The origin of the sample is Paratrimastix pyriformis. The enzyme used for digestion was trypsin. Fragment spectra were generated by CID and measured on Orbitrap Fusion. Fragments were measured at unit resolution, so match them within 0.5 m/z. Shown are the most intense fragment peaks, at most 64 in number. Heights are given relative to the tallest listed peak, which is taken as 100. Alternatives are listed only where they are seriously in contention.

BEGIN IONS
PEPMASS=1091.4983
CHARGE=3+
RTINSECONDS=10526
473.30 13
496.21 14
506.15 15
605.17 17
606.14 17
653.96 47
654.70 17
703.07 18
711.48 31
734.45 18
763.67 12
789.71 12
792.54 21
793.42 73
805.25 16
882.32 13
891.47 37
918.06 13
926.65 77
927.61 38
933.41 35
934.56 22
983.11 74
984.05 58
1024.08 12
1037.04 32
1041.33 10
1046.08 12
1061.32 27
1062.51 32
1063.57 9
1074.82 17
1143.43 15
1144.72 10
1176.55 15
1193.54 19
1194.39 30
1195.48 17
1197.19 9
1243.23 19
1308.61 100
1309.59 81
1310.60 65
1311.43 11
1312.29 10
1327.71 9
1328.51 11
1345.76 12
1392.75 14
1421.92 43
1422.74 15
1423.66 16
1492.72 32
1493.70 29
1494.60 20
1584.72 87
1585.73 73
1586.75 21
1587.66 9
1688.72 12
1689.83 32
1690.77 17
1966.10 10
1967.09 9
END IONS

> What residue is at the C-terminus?
Phenylalanine, symbol F.

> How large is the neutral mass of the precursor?
The value is 3271.473 Da, the product of (m/z − 1.00728) and 3.

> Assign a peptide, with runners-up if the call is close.
1. [TMT6plex]-EFVEAQGANMDYPVAIDPSGYMNTNYF, probability 99%

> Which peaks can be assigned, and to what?
506.15 -> b2; 653.96 -> b10^2+; 711.48 -> b11^2+; 734.45 -> b4; 805.25 -> b5; 926.65 -> b15^2+; 933.41 -> b6; 934.56 -> b6 M+1; 983.11 -> b16^2+; 1176.55 -> y10-17; 1193.54 -> y10; 1308.61 -> y11; 1309.59 -> y11 M+1; 1421.92 -> y12 or b11; 1492.72 -> y13; 1493.70 -> y13 M+1; 1584.72 -> b12; 1585.73 -> b12 M+1; 1688.72 -> y15

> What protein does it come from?
Thiol-disulfide oxidoreductase ResA (PAPYR_6216, A0ABQ8UIR7), residues 192 to 218.

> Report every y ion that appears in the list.
y10, y11, y13 and y15.

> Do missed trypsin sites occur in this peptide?
No.